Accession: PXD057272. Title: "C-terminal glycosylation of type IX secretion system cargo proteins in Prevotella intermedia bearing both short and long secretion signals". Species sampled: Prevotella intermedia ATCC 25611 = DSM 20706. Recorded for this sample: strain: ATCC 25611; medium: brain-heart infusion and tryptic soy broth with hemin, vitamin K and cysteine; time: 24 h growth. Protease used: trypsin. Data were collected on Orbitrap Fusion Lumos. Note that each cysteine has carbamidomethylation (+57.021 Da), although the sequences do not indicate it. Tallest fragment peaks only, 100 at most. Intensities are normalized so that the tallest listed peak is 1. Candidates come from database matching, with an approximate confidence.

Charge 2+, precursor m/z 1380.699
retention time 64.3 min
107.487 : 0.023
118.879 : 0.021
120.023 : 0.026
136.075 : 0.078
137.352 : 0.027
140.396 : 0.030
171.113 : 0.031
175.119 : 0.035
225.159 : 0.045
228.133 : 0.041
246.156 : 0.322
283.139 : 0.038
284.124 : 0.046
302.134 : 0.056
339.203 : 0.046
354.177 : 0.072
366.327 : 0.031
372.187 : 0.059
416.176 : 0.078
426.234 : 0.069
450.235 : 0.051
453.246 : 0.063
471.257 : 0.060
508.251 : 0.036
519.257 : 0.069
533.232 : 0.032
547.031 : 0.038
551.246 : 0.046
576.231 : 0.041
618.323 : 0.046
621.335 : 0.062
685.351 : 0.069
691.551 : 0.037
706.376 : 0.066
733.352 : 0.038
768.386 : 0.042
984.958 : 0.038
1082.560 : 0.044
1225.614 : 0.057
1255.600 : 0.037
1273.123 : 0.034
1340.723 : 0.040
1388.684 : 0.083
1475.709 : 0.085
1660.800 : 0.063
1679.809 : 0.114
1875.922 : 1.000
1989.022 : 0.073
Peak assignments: no ion series assigned
Putative IDs: not identified
Observed mass: 2759.383 Da